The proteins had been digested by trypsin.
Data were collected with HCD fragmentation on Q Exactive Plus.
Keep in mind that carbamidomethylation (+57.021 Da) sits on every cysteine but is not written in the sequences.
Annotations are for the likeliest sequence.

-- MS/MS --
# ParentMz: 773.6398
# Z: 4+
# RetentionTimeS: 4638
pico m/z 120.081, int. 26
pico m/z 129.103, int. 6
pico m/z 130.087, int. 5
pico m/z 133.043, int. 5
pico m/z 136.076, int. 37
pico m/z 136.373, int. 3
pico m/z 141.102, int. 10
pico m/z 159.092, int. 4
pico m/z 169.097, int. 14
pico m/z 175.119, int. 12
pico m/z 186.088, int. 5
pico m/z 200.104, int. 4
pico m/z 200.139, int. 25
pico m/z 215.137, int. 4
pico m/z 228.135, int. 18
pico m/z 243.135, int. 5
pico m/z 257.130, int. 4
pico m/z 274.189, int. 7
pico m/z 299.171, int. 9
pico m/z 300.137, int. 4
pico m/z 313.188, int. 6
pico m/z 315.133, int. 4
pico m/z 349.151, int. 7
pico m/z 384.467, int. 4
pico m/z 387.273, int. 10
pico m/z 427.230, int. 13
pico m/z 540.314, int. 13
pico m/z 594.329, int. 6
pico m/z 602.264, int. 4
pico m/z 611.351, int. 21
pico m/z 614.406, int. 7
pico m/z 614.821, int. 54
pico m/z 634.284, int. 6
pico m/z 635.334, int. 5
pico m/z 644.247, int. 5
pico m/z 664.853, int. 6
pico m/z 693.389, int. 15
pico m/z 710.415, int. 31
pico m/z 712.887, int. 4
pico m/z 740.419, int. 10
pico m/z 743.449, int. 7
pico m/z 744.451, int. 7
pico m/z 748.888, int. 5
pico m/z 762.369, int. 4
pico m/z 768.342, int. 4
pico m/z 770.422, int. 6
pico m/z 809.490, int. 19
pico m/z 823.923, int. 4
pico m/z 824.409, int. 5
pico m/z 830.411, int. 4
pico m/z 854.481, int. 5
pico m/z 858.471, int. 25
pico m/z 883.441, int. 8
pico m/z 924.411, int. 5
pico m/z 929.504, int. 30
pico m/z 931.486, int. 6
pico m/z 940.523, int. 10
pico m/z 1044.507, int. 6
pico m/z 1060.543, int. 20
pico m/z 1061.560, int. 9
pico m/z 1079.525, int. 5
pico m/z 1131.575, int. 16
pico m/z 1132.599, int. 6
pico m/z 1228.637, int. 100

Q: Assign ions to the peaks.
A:
- y1+, 175.119
- y2+, 274.189
- y3+, 387.273
- y5+, 614.406
- y6+, 743.449
- y7+, 858.471
- y8+, 929.504
- y9+, 1060.543
- y10+, 1131.575
- y11+, 1228.637
- y11++, 614.821
- b2+, 228.135
- b3+, 299.171
- b4+, 427.230
- b5+, 540.314
- b6+, 611.351
- b7+, 710.415
- b8+, 809.490
- b9+, 940.523
- b6-NH3+, 594.329
- b7-NH3+, 693.389
- a2+, 200.139
- internal PA-CO, 141.102
- internal PA, 169.097
- internal AGG, 186.088
- internal AQ, 200.104
- internal PAM, 300.137
- internal IAQ, 313.188
- internal GGAY, 349.151
- immonium C(cam), 133.043
- immonium Y, 136.076

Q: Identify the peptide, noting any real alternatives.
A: NIAQIAVVMGSCTAGGAYVPAMADENIIVR (confident)